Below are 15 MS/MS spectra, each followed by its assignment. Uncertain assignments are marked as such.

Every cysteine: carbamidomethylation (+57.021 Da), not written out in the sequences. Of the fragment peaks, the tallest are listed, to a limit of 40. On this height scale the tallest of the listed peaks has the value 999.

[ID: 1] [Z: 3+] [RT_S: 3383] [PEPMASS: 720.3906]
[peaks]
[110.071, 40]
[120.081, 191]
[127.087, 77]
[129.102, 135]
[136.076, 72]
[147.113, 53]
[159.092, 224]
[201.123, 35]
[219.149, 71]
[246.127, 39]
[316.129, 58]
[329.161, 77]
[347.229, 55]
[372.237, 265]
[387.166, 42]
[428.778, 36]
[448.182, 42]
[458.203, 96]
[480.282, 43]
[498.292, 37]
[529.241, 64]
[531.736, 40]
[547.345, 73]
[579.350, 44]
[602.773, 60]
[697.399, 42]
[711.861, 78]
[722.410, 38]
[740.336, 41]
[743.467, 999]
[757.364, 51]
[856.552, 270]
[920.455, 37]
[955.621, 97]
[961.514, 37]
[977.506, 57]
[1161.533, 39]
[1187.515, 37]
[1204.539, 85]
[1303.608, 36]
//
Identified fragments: y1 +K = 147.113; y3 +TV = 347.229; y5 +TV = 547.345; y7 +PV = 743.467; y7++ = 372.237; y8 +I = 856.552; y8++ = 428.778; y9 +V = 955.621; b3 +AAW = 329.161; b4 +E = 458.203; b5 +A = 529.241; b7 +GK[+43.0058] = 757.364; b11 = 1204.539; b11++ = 602.773; b12 +V = 1303.608; y1-H2O = 129.102; b7-NH3 = 740.336; b11-NH3 = 1187.515; internal VT = 201.123; internal WE = 316.129; internal AWE = 387.166; internal FGNE = 448.182; internal PVTVT = 498.292; imm. F = 120.081; imm. W = 159.092
Candidates, best first: {"AAWEAGK[+43.0058]FGNEVIPVTVTVK": 0.95}
Formula: C99H155N25O29; Calculated mass: 2158.1423 Da; Protein: Acetyl-CoA acetyltransferase, mitochondrial (ACAT1, P24752); Location: 224-243

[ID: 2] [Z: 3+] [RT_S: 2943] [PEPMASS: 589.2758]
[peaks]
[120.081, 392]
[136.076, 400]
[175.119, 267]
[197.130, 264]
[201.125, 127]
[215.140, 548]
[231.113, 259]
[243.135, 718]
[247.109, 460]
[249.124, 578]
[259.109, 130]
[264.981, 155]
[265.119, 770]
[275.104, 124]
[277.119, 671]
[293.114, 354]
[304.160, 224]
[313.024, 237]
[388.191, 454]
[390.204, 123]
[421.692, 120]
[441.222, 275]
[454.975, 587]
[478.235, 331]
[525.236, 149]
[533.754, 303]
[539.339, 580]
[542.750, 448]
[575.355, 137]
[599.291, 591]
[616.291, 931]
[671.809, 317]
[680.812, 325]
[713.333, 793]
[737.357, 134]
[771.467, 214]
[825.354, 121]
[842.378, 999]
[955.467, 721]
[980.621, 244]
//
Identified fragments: y1 +R = 175.119; y2 +E = 304.160; y3 +H = 441.222; y5 +GT = 599.291; y6 +N = 713.333; y7 +E = 842.378; y7++ = 421.692; y8 +I = 955.467; y8++ = 478.235; y9++ +E = 542.750; y10++ +F = 616.291; y11++ +E = 680.812; y12++ +L = 737.357; b2 +EY = 293.114; y7-NH3 = 825.354; y9-H2O++ = 533.754; y11-H2O++ = 671.809; b2-H2O = 275.104; b3-H2O = 388.191; a2 = 265.119; internal LE-CO = 215.140; internal LE = 243.135; internal EF-CO = 249.124; internal EF-H2O = 259.109; internal EF = 277.119; internal LEF = 390.204; imm. F = 120.081; imm. Y = 136.076
Candidates, best first: {"EYLEFEIENGTHER": 0.99}
Formula: C77H112N20O28; Calculated mass: 1764.7955 Da; Protein: Pre-mRNA-processing factor 39 (PRPF39, Q86UA1); Location: 358-371

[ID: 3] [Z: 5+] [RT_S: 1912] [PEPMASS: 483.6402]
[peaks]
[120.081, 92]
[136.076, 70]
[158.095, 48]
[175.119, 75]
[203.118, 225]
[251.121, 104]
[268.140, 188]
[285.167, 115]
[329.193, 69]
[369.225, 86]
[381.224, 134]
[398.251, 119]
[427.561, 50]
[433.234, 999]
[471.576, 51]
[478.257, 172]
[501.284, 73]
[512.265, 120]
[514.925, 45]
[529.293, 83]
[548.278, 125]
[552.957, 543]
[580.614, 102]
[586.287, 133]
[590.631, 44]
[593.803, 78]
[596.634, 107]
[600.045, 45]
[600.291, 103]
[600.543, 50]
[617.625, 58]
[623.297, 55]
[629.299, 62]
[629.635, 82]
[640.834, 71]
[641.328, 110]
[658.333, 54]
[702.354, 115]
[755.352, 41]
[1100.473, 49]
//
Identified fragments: y1 +R = 175.119; y5 = 548.278; y7 +PG = 702.354; y9++ +PR = 478.257; y11+++ +WR = 433.234; y12+++ +D = 471.576; y15+++ +NTE = 586.287; y16+++ +E = 629.299; b2 +QR = 285.167; b3 +L = 398.251; b4 +M = 529.293; b5 +E = 658.333; y1-NH3 = 158.095; y11-NH3++ = 640.834; b2-NH3 = 268.140; b3-NH3 = 381.224; b4-NH3 = 512.265; b6-NH3 = 755.352; b9-NH3 = 1100.473; y16+++ iso1 = 629.635
Candidates, best first: {"QRLMENTEDWRPRPGTGQSR": 0.99}
Formula: C99H160N36O33S; Calculated mass: 2413.1669 Da; Protein: PDZ and LIM domain protein 7 (PDLIM7, Q9NR12); Location: 146-165

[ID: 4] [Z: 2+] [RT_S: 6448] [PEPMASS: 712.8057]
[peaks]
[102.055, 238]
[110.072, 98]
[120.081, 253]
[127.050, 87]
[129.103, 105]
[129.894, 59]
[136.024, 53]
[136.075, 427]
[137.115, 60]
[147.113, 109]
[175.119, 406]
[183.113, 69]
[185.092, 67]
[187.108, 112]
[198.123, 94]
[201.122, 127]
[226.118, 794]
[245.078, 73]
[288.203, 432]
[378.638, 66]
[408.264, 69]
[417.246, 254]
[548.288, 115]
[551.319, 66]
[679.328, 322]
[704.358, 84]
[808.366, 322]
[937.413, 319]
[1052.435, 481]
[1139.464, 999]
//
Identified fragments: y1 +R = 175.119; y2 +L = 288.203; y3 +E = 417.246; y4 +M = 548.288; y5 +M = 679.328; y6 +E = 808.366; y7 +E = 937.413; y8 +D = 1052.435; y9 +S = 1139.464; internal SV = 187.108; internal DE = 245.078; imm. E = 102.055
Candidates, best first: {"[+42.0106]-GSVSDEEMMELR": 0.99}
Formula: C56H93N15O24S2; Calculated mass: 1423.5959 Da; Protein: Plastin-2 (LCP1, P13796); Location: 4-15

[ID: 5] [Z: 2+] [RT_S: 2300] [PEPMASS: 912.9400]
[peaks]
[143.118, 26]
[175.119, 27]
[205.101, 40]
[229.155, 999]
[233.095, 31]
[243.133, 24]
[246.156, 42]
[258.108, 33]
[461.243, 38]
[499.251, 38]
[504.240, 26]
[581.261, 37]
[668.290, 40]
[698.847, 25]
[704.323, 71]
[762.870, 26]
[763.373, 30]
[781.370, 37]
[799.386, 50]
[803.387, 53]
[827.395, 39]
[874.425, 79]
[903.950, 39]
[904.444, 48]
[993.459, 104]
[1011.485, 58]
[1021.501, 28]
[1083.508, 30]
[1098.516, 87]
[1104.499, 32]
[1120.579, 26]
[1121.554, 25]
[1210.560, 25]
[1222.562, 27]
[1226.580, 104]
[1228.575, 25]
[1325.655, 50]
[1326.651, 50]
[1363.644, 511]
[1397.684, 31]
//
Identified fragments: y1 +R = 175.119; y2 +A = 246.156; y4 +EE = 504.240; y6 +AE = 704.323; y7 +V = 803.387; y8 +A = 874.425; y9 +H = 1011.485; y10 +S = 1098.516; y11 +Q = 1226.580; y12 +V = 1325.655; y13++ +A = 698.847; y14++ +Q = 762.870; y15++ +E = 827.395; b5 = 499.251; b10 = 1021.501; b11 +V = 1120.579; y9-H2O = 993.459; b15-NH3++ = 781.370; a2 = 143.118; y14++ iso1 = 763.373; y12 iso1 = 1326.651
Candidates, best first: {"GIEQAVQSHAVAEEEAR via the M+1 peak": 0.90}
Formula: C75H122N24O29; Calculated mass: 1822.8810 Da; Protein: MICOS complex subunit MIC60 (IMMT, Q16891); Location: 548-564

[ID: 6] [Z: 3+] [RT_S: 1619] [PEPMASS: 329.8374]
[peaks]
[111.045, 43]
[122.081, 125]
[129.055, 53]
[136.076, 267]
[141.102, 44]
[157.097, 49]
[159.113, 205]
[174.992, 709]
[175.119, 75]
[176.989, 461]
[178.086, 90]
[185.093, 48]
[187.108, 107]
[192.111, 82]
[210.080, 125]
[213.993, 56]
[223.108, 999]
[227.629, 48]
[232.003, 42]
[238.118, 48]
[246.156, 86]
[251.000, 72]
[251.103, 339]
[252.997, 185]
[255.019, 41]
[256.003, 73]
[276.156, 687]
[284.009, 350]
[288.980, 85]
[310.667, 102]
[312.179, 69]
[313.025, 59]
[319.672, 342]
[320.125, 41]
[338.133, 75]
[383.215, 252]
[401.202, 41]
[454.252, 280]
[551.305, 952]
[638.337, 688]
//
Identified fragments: y1 +R = 175.119; y2 +A = 246.156; y3 +H = 383.215; y3++ = 192.111; y4 +A = 454.252; y4++ = 227.629; y5 +P = 551.305; y5++ = 276.156; y6 +S = 638.337; y6++ = 319.672; y7++ +Y = 401.202; b2 +VS = 187.108; y6-H2O++ = 310.667; a2 = 159.113; internal SP-CO = 157.097; internal SP = 185.093; internal SY-CO = 223.108; internal SY = 251.103; internal SYS-H2O = 320.125; internal SYS = 338.133; imm. Y = 136.076
Candidates, best first: {"VSYSPAHAR": 0.99}
Formula: C43H66N14O13; Calculated mass: 986.4934 Da; Protein: Endothelial transcription factor GATA-2 (GATA2, P23769); Location: 70-78

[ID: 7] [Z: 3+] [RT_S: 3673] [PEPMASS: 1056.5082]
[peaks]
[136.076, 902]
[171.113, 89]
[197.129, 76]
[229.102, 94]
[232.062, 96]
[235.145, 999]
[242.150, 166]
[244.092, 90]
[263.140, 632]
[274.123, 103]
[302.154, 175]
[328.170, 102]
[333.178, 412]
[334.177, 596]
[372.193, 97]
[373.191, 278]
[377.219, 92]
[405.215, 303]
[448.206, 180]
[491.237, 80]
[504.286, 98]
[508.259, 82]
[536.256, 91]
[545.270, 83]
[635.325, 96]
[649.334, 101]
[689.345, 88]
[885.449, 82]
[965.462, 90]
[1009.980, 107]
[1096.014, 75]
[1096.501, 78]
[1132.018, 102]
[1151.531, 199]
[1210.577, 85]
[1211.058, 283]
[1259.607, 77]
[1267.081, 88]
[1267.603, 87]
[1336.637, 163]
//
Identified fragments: y3 +GEK = 333.178; y4 +D = 448.206; y6 +LQ = 689.345; y8 +EF = 965.462; y9 +W = 1151.531; y17++ = 1009.980; y19++ +GD = 1096.014; b2 +YV = 263.140; b3 +A = 334.177; b4 +A = 405.215; b5 +M = 536.256; b6 +V = 635.325; a2 = 235.145; a4 = 377.219; a5 = 508.259; internal VA = 171.113; internal LQ = 242.150; internal QD = 244.092; internal AAM = 274.123; internal AMV = 302.154; internal VAAM = 373.191; imm. Y = 136.076
Candidates, best first: {"YVAAMVLSAAGDALGYYN[+0.9840]GKWEFLQDGEK": 0.99}
Formula: C145H211N33O45S; Calculated mass: 3166.4958 Da; Protein: ADP-ribosylhydrolase ARH1 (ADPRH, P54922); Location: 4-32

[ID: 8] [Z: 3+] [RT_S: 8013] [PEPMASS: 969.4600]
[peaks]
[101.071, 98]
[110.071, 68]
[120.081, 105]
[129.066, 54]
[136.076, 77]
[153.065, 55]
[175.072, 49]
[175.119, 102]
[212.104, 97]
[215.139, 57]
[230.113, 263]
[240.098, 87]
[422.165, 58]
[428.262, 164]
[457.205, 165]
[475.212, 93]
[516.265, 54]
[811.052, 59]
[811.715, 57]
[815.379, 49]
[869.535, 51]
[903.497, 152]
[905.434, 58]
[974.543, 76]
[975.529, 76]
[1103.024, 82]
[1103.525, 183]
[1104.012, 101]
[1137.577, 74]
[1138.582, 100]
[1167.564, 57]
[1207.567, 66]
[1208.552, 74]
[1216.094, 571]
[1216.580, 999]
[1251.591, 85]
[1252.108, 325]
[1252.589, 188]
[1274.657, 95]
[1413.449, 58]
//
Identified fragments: y1 +R = 175.119; y4 +PGV = 428.262; y8 = 903.497; y9 +A = 974.543; y11 +HY = 1274.657; y19++ = 1103.024; y20++ +E = 1167.564; y21++ +P = 1216.094; y22++ +A = 1251.591; b2 +SS = 175.072; b5 +TQA = 475.212; y21-NH3++ = 1207.567; b5-H2O = 457.205; imm. Q = 101.071; imm. H = 110.071; imm. F = 120.081; imm. Y = 136.076; y19++ iso1 = 1103.525
Candidates, best first: {"SSTQAPESQESQEELHYATLNFPGVR via the M+1 peak": 0.85, "other": 0.15}
Formula: C124H189N35O46; Calculated mass: 2904.3526 Da; Protein: Sialic acid-binding Ig-like lectin 10 (SIGLEC10, Q96LC7); Location: 651-676

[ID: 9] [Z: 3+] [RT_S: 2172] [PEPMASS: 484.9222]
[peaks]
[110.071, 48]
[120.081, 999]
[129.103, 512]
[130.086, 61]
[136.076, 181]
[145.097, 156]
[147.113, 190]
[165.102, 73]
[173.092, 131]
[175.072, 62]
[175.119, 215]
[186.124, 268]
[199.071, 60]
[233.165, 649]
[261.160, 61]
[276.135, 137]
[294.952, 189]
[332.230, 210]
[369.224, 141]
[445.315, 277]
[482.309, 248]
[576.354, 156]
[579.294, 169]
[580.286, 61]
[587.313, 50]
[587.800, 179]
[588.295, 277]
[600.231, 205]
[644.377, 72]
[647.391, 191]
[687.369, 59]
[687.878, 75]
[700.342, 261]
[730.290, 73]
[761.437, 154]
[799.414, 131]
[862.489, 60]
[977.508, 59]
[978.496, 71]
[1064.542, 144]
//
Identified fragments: y1 +K = 147.113; y3 +GK = 332.230; y4 +L = 445.315; y5 +M = 576.354; y6 +A = 647.391; y7 +N = 761.437; y8 +T = 862.489; y9 +D = 977.508; y10 +S = 1064.542; b2 +LF = 261.160; y1-H2O = 129.103; y1-NH3 = 130.086; y11-H2O++ = 587.800; y11-NH3++ = 588.295; a2 = 233.165; internal GK = 186.124; internal FQ = 276.135; imm. F = 120.081
Candidates, best first: {"LFQSDTNAMLGKK": 0.99}
Formula: C63H105N17O20S; Calculated mass: 1451.7442 Da; Protein: YEATS domain-containing protein 4 (YEATS4, O95619); Location: 120-132

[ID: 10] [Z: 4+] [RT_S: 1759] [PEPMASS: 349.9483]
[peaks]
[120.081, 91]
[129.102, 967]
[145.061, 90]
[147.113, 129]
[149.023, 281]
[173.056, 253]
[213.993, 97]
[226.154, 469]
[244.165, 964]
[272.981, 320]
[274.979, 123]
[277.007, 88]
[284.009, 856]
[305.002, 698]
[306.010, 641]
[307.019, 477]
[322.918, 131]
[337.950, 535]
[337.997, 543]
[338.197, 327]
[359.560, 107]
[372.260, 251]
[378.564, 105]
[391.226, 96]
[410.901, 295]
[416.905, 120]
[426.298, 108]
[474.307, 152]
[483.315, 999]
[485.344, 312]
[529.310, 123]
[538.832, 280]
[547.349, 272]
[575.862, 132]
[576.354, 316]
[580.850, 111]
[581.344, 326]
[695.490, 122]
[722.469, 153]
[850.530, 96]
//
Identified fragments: y1 +K = 147.113; y2 +P = 244.165; y3 +K = 372.260; y4 +I = 485.344; y6 +PL = 695.490; y7++ +R = 426.298; y8++ +N = 483.315; y9++ +Q = 547.349; y10++ +G = 575.862; y1-H2O = 129.102; y2-H2O = 226.154; y9-NH3++ = 538.832
Candidates, best first: {"MN[+0.9840]GQNRPLIKPK": 0.95}
Formula: C60H105N19O17S; Calculated mass: 1395.7657 Da

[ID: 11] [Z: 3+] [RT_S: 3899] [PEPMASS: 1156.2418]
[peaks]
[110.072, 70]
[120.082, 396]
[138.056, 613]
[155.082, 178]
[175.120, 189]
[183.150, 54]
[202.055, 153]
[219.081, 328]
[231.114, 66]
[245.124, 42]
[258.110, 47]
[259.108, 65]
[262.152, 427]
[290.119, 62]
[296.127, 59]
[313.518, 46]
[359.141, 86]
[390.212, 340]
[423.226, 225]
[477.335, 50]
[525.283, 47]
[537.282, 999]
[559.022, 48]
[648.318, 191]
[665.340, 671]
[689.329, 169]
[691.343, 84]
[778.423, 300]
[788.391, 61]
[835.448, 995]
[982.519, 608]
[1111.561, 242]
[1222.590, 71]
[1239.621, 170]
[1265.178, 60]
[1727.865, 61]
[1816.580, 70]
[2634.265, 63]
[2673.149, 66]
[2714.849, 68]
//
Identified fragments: y1 +R = 175.120; y2 +S = 262.152; y3 +Q = 390.212; y4 +F = 537.282; y5 +Q = 665.340; y6 +L = 778.423; y7 +G = 835.448; y8 +F = 982.519; y9 +E = 1111.561; y10 +Q = 1239.621; b2 +AM[+15.9949] = 219.081; b3 +A = 290.119; y2-NH3 = 245.124; y5-NH3 = 648.318; y10-NH3 = 1222.590; b2-CH4SO = 155.082; b4-H2O = 359.141; internal QE = 258.110; internal PPLD = 423.226; internal PPLDEH = 689.329; internal PLDEHV = 691.343; imm. H = 110.072; imm. F = 120.082
Candidates, best first: {"AM[+15.9949]ASPPLDEHVFLVESFDLIQEFGLQFQSR": 0.90}
Formula: C158H236N38O48S; Calculated mass: 3465.6915 Da; Protein: Matrilin-4 (MATN4, O95460); Location: 183-212

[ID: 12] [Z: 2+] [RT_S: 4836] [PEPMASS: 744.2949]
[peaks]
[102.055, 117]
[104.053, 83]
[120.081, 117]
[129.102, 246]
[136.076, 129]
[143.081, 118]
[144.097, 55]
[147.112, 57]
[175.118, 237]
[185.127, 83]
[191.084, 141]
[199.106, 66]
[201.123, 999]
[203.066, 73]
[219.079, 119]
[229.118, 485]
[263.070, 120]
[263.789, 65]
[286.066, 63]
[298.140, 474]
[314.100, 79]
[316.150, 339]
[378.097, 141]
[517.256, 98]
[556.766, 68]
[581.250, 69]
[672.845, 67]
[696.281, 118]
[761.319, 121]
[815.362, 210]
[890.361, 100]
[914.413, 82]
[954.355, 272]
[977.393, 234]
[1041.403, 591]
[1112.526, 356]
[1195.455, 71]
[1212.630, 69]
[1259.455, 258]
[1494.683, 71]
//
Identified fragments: y1 +R = 175.118; y4 +QM[+15.9949]M = 581.250; y5 +D = 696.281; y7 +EE = 954.355; y8 +S = 1041.403; y10 +SM = 1259.455; b2 +DL = 229.118; b3 +S = 316.150; y4-CH4SO = 517.256; y6-CH4SO = 761.319; y7-CH4SO = 890.361; y8-CH4SO = 977.393; b3-H2O = 298.140; a2 = 201.123; internal SM-CO = 191.084; internal SM = 219.079; imm. E = 102.055; imm. M = 104.053
Candidates, best first: {"DLSMSEEDQM[+15.9949]MR": 0.50, "DLSMSEEDQMM[+15.9949]R": 0.50}
Protein: E3 ubiquitin-protein ligase HUWE1 (HUWE1, Q7Z6Z7); Location: 1366-1377

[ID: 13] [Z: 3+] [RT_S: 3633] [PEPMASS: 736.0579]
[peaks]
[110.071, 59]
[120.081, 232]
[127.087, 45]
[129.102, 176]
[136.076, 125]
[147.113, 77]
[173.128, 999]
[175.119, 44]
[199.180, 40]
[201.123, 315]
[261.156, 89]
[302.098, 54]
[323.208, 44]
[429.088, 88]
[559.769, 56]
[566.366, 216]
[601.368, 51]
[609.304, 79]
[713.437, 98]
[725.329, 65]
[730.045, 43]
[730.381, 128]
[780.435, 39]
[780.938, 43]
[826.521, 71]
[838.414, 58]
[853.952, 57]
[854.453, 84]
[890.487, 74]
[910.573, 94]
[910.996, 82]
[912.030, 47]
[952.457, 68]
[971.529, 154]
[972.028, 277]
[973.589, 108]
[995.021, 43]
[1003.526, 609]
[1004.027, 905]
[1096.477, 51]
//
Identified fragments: y1 +K = 147.113; y2 +N = 261.156; y5 +NLI = 601.368; y8 +PLV = 910.573; y13++ = 780.435; y14++ +M[+15.9949] = 853.952; y17++ +GEI = 1003.526; b2 +TV = 201.123; y1-H2O = 129.102; y17-CH4SO++ = 971.529; y17-NH3++ = 995.021; a2 = 173.128; parent-NH3+++ = 730.381; imm. Y = 136.076; y13++ iso1 = 780.938; y14++ iso1 = 854.453; y17-CH4SO++ iso1 = 972.028; y17++ iso1 = 1004.027
Candidates, best first: {"TVGEIM[+15.9949]WGYKDPLVNLINK": 0.90}
Formula: C101H160N24O29S; Calculated mass: 2205.1504 Da; Protein: Scavenger receptor class B member 1 (SCARB1, Q8WTV0); Location: 175-193

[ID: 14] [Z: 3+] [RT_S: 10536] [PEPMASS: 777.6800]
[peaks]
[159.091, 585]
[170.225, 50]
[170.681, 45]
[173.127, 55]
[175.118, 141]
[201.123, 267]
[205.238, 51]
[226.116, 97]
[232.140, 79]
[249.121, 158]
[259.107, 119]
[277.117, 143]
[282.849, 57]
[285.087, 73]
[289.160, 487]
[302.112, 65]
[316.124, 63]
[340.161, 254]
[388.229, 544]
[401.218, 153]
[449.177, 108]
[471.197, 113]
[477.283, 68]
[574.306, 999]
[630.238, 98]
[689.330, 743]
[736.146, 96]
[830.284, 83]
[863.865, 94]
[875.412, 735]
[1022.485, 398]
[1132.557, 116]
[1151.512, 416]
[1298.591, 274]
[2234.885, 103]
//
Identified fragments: y1 +R = 175.118; y2 +G = 232.140; y3 +G = 289.160; y4 +V = 388.229; y5 +W = 574.306; y6 +D = 689.330; y7 +W = 875.412; y8 +F = 1022.485; y9 +E = 1151.512; y10 +F = 1298.591; b2 +EF = 277.117; b2-H2O = 259.107; b3-H2O = 316.124; a2 = 249.121; internal PQ = 226.116; internal WD = 302.112; internal PQN = 340.161; internal FWD = 449.177; internal PQNM = 471.197; imm. W = 159.091
Candidates, best first: {"EFGIDPQNMFEFWDWVGGR via the M+1 peak": 0.35, "EFGIDPQN[+0.9840]MFEFWDWVGGR": 0.30, "EFGIDPQ[+0.9840]NMFEFWDWVGGR": 0.20}
Protein: Glucose-6-phosphate isomerase (GPI, P06744); Location: 255-273

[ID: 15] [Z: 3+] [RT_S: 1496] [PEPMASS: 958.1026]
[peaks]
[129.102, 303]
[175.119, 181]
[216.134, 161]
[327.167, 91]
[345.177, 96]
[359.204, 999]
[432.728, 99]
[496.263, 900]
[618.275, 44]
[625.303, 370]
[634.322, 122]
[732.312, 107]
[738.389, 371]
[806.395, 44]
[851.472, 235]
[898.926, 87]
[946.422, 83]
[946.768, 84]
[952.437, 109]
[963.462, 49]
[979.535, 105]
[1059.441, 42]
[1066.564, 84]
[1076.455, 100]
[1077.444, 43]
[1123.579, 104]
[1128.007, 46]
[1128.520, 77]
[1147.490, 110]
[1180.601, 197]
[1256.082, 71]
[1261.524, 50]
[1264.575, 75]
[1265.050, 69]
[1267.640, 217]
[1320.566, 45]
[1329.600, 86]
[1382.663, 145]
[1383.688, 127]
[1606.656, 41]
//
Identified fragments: y1 +R = 175.119; y3 +PS = 359.204; y4 +H = 496.263; y5 +E = 625.303; y6 +L = 738.389; y7 +L = 851.472; y8 +Q = 979.535; y9 +S = 1066.564; y10 +G = 1123.579; y11 +G = 1180.601; y12 +S = 1267.640; y12++ = 634.322; y13 +D = 1382.663; y15++ +TQ = 806.395; y17++ +AN = 898.926; y21++ = 1128.007; y24++ +SGE = 1264.575; b2 +SK = 216.134; b3 +E = 345.177; b6 +SGE = 618.275; b7 +N = 732.312; b10 +SEQ = 1076.455; b11 +A = 1147.490; b12 +N = 1261.524; y25-NH3++ = 1320.566; b3-H2O = 327.167; b10-NH3 = 1059.441; parent-NH3+++ = 952.437
Candidates, best first: {"SKESGENSEQANTQDSGGSQLLEHPSR": 0.99}
Formula: C113H182N38O50; Calculated mass: 2871.2867 Da; Protein: Dentin matrix acidic phosphoprotein 1 (DMP1, Q13316); Location: 239-265

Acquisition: Source organism: Homo sapiens. Cleaved with trypsin. Note that fragmentation was by HCD.